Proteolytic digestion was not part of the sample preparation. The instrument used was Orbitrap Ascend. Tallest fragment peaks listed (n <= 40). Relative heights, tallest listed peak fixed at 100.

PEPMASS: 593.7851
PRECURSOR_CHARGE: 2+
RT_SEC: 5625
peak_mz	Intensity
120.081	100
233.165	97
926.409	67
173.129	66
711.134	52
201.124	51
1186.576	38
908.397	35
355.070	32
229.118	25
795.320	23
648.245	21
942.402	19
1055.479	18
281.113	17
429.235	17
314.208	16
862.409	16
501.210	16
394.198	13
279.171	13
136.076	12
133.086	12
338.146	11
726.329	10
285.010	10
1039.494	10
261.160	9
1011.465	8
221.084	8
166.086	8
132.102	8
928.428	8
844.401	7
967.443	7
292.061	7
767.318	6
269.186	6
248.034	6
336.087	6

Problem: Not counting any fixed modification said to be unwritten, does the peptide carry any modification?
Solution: Yes, the peptide bears oxidation on M7.

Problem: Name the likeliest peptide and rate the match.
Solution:
1) FIAEHYM[Oxidation]FL, 99%

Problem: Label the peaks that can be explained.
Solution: F immonium 120.081; y1 132.102; Y immonium 136.076; a2 233.165; b2 261.160; y2 279.171; int. AEH 338.146; int. AEHY 501.210; y5 726.329; b7-CH4SO 844.401; y7-CH4SO 862.409; b7 908.397; y7 926.409; y8 1039.494